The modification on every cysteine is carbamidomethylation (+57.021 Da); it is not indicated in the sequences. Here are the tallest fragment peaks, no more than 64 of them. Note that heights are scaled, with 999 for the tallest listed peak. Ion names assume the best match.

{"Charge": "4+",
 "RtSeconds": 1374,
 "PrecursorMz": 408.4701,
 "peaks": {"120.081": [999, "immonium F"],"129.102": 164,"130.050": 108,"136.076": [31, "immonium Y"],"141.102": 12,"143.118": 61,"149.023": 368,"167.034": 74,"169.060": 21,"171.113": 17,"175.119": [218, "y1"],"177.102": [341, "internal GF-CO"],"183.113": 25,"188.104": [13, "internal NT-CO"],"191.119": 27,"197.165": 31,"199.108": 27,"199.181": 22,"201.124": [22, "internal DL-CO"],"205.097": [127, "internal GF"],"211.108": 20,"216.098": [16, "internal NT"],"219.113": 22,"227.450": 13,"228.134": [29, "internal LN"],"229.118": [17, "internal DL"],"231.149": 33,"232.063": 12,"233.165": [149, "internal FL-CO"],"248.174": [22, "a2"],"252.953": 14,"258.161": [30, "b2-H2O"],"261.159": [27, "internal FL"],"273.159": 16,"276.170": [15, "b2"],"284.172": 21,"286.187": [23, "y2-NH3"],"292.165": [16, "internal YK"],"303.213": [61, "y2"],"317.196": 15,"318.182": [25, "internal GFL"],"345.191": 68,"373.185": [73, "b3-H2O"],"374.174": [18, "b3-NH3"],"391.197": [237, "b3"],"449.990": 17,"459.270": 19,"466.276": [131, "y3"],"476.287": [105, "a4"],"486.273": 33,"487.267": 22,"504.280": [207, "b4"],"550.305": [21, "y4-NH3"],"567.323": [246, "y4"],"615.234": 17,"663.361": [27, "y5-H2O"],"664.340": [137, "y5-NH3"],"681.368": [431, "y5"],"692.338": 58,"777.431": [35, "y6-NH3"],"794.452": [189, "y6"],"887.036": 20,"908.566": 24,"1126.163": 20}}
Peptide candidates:
#1 KFDLEGFLNTYKR, 0.99
PTMs: none; Chemical formula: C76H115N19O21; Calculated monoisotopic mass: 1629.8515 Da; Matched intensity: 74%; Backbone bonds with an ion: 9 of 12; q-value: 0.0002; Protein match: Ribosomal silencing factor RsfS (rsfS, A0A086RX22); Organism: Helicobacter pylori; Neutral mass: 1629.851 Da; Residues the ladder does not order: K1-F2, E5-F7

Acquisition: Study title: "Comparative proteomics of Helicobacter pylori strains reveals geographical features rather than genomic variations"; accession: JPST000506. Conditions of this sample: organism: Helicobacter pylori. Cleavage enzyme: trypsin.